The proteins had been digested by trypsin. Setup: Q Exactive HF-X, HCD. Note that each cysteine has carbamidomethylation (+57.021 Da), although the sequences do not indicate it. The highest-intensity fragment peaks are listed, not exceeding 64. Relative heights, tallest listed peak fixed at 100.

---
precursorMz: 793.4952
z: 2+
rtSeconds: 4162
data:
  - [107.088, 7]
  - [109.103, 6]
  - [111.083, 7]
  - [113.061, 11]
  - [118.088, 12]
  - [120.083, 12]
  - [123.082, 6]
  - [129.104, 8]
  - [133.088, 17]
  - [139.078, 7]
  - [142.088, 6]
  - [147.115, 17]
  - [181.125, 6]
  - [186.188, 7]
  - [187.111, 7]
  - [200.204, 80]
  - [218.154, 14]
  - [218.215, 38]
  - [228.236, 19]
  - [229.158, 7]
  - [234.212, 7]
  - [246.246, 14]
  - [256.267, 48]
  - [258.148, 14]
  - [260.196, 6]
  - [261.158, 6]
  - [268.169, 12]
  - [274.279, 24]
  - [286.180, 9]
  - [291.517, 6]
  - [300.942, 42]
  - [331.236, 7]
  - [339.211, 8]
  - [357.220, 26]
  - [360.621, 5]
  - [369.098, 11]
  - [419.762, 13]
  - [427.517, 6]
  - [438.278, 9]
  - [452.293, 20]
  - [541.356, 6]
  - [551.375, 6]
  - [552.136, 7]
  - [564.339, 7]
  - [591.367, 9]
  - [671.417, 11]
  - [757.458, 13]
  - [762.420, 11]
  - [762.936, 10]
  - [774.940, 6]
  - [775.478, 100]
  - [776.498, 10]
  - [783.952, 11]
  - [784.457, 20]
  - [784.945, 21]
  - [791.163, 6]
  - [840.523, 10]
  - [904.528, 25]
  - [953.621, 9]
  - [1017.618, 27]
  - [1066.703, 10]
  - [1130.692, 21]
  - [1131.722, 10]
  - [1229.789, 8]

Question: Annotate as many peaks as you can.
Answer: y1 (147.115), y2 (218.154), y3 (331.236), y5 (591.367), y7 (775.478), y8 (904.528), y9 (1017.618), y10 (1130.692), y11 (1229.789), b2 (187.111), b3 (286.180), b4 (357.220), y1-H2O (129.104), y9-CH4SO (953.621), y10-CH4SO (1066.703), b3-H2O (268.169), b4-H2O (339.211), b5-H2O (438.278), internal-SVA (258.148)

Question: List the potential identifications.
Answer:
1. VSVAVLLEALM[Oxidation]LLAK (confidence 99%)

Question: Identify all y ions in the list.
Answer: y1, y2, y3, y5, y7, y8, y9, y10 and y11.

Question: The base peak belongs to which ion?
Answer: m/z 775.478 = y7; the last 7 residues (ALMLLAK), charge 1+.